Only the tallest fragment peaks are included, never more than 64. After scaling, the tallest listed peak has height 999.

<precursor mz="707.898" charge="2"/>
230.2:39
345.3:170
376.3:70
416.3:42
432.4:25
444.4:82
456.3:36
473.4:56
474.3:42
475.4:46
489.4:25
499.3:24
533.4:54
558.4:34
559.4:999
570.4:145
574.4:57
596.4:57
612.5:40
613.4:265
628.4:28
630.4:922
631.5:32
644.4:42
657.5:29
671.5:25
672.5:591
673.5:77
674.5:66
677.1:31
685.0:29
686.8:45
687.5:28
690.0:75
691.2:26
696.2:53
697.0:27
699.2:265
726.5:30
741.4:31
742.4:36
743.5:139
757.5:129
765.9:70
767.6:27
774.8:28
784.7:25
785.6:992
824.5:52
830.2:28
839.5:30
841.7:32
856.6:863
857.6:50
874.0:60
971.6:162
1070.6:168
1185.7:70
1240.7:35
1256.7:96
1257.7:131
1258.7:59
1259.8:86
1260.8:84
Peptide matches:
- [+229.1629]-DVDLIPPFNR - 99%
Molecular formula: C62[13C]4H104N15[15N]O18
Calculated mass: 1413.7819 Da
Cleavages seen: 7 of 9
Observed mass: 1413.781 Da
Residues the ladder does not order: P7-N9
Peak annotations: 559.4 = b3, 785.6 = b5, 630.4 = y5, 856.6 = y7, 672.5 = b4, 613.4 = y5-NH3, 699.2 = precursor-H2O(2+), 345.3 = b1, 1070.6 = y9, 971.6 = y8, 743.5 = y6, 757.5 = a5, 444.4 = b2, 673.5 = b4 isotope, 533.4 = y4, 857.6 = y7 isotope, 416.3 = a2, 644.4 = a4, 1240.7 = b9, 631.5 = y5 isotope, 726.5 = y6-NH3, 839.5 = y7-NH3, 767.6 = b5-H2O

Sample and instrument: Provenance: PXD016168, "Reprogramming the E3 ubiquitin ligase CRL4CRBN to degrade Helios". organism=Homo sapiens. Recorded for this sample: run type: fraction series; strain: Jurkat; material: cells; health: T-cell acute lymphoblastic leukemia cell line; time: 4 hours; tmt channels: vehicle (DMSO) x3, ALV1 1 µM, ALV2 1 µM; fraction: 22. The peptides come from proteins digested with trypsin. Instrument: Orbitrap Fusion Lumos, CID. Fragment tolerance: 0.5 m/z.